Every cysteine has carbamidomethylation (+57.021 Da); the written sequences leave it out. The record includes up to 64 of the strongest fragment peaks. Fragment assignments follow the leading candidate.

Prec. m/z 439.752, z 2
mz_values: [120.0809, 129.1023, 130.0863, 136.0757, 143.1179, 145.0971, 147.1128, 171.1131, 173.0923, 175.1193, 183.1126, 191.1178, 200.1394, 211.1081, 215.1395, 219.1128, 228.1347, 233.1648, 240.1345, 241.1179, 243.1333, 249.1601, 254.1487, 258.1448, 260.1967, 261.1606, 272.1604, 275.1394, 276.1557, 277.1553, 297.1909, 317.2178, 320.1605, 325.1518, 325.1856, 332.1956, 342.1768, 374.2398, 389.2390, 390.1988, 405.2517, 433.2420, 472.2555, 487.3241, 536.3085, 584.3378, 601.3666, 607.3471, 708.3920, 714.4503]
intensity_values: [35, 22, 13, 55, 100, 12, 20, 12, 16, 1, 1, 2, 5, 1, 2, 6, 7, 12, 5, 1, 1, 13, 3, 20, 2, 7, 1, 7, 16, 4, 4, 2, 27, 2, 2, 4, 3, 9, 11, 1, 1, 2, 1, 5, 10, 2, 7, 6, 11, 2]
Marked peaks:
120.0809,F immonium
129.1023,y1-H2O
130.0863,y1-NH3
143.1179,a2
145.0971,int TA-CO
147.1128,y1
171.1131,b2
173.0923,int TA
191.1178,int AF-CO
215.1395,int IT
219.1128,int AF
233.1648,int FI-CO
243.1333,int IE
254.1487,b3-H2O
258.1448,y2-H2O
261.1606,int FI
272.1604,b3
276.1557,y2
320.1605,int TAF
325.1856,b4-H2O
332.1956,int AFI
389.2390,y3
433.2420,int ITAF
472.2555,b5-H2O
536.3085,y4
607.3471,y5
708.3920,y6
Match: GITAFIEK
Assignment confidence: near certain, 99%
Modifications: none; Molecular formula: C41H67N9O12; Calculated mass: 877.4909 Da; Intensity explained: 72%; Cleavages seen: 6 of 7; Protein match: Serine/threonine protein phosphatase family protein (TDE_2514, Q73JU7); Protein positions: 160-167

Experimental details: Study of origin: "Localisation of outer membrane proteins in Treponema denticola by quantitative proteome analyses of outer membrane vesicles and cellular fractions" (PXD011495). Sample organism: Treponema denticola ATCC 35405. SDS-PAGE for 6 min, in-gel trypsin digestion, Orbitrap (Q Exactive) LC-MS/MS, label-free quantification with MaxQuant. Recorded for this sample: strain: ATCC 35405. Digest: trypsin. For these measurements the instrument was Q Exactive.